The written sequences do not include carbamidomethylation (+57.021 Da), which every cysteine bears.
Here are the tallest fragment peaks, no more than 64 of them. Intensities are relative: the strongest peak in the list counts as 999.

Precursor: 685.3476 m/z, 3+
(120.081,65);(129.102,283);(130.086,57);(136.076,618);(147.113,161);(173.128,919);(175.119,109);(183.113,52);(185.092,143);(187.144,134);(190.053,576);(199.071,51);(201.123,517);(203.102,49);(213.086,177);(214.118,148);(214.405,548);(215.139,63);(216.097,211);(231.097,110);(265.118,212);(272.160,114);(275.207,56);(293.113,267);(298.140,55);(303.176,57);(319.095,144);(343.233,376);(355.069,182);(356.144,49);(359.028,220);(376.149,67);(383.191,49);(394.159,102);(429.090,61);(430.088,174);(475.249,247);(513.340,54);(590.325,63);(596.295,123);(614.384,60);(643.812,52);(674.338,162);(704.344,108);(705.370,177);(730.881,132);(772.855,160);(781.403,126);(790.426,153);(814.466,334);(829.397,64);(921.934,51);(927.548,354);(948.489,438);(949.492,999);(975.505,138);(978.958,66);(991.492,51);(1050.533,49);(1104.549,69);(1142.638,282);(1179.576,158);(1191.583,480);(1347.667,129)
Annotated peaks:
173.128	a2
136.076	immonium Y
201.123	b2
1191.583	y11
129.102	y1-18
674.338	y13^2
147.113	y1
790.426	y7
975.505	y9
730.881	y14^2
1347.667	y13
781.403	y15^2
596.295	y11^2
272.160	internal TLG
394.159	internal YET
1104.549	y10
376.149	internal YET-18
130.086	y1-17
275.207	y2
183.113	b2-18
Match: SLYETLGVSENASADEIKK
Confidence: 0.99
Mods: none
Intensity explained: 36%
Backbone bonds with an ion: 10 of 18
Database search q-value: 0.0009
Order taken from the database: S1-L2, Y3-E4, G7-V8, N11-A12, S13-I17

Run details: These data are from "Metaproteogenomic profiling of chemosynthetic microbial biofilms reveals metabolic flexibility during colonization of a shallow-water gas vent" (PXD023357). The sample: organism: microbial mat metagenome (Epsilon- and Gammaproteobacteria); material: filamentous microbial biofilm; setting: shallow-water marine gas vent, about 3 m depth; extract: total protein, Laemmli buffer and urea, in-gel trypsin digest; method: label-free nanoLC-MS/MS, C18, Q Exactive HF, data-dependent acquisition. The proteins were cleaved with trypsin.